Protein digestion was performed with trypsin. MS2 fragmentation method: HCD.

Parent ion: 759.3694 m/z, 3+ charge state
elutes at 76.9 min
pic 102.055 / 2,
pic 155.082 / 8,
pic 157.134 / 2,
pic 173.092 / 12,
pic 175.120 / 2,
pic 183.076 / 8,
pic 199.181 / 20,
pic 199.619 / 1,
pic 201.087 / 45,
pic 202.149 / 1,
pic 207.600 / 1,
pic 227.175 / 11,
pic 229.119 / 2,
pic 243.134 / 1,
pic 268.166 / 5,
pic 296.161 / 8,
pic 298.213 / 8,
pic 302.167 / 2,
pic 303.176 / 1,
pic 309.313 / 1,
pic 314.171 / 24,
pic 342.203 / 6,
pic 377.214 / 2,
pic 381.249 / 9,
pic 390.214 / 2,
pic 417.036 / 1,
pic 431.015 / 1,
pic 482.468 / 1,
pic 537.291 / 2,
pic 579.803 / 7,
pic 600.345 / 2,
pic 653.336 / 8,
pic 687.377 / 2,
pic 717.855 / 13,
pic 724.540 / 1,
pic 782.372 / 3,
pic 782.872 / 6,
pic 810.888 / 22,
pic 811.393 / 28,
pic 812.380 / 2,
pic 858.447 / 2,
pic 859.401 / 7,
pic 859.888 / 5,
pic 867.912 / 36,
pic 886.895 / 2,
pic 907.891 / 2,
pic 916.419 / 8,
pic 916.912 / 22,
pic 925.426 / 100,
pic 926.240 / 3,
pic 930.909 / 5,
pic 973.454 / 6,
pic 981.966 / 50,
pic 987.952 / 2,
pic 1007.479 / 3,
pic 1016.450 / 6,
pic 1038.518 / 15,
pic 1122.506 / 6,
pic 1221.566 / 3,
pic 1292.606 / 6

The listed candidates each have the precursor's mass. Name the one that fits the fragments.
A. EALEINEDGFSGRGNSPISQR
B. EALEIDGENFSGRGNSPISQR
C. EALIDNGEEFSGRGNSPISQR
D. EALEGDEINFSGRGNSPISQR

It is C, EALIDNGEEFSGRGNSPISQR. The b and y ion matches total 12 for A, 12 for B, 17 for C and 12 for D.

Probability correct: 0.99
Labelled peaks:
102.06 a1
173.09 a2
175.12 y1
183.08 b2-H2O
199.18 internal LI-CO
201.09 b2
227.18 internal LI
229.12 internal ID
296.16 b3-H2O
298.21 internal ALI
303.18 y2
314.17 b3
342.20 internal LID
390.21 y3
579.80 y11(2+)
600.35 y5
653.34 y12(2+)
687.38 y6
717.86 y13(2+)
782.37 y14(2+)
810.89 y15(2+)
811.39 y15(2+) iso1
858.45 y8
859.40 y16-NH3(2+)
867.91 y16(2+)
916.42 y17-H2O(2+)
916.91 y17-NH3(2+)
925.43 y17(2+)
973.45 y18-NH3(2+)
981.97 y18(2+)
1038.52 y19(2+)